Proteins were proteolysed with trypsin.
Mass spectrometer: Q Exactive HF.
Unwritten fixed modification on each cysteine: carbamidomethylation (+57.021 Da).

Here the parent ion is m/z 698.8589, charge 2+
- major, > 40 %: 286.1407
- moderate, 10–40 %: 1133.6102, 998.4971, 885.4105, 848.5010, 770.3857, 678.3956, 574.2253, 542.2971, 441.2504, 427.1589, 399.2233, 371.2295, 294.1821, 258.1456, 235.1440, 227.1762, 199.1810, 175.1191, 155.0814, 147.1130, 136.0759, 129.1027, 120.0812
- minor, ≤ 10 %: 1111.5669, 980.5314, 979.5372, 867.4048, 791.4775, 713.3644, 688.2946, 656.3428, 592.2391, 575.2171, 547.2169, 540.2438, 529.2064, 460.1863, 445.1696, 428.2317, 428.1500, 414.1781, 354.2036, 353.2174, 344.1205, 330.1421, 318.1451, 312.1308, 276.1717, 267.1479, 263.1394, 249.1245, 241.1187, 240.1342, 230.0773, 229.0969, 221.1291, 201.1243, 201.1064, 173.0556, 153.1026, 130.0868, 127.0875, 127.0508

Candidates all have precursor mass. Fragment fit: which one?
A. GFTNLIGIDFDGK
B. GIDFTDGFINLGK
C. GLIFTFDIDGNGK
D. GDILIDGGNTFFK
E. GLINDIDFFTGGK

GDILIDGGNTFFK, labeled D. For the b and y ions, the match counts are 1 for A, 3 for B, 1 for C, 12 for D and 2 for E.

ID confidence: very strong
Labelled peaks:
  147.11 y1 +K
  294.18 y2 +F
  441.25 y3 +F
  542.30 y4 +T
  656.34 y5 +N
  713.36 y6 +G
  770.39 y7 +G
  885.41 y8 +D
  998.50 y9 +I
  173.06 b2 +GD
  286.14 b3 +I
  399.22 b4 +L
  129.10 y1-18
  130.09 y1-17
  276.17 y2-18
  867.40 y8-18
  258.15 a3
  371.23 a4
  199.18 internal-IL-28
  221.13 internal-TF-28
  227.18 internal-IL
  230.08 internal-DGG
  249.12 internal-TF
  330.14 internal-GGNT
  344.12 internal-DGGN
  120.08 immonium F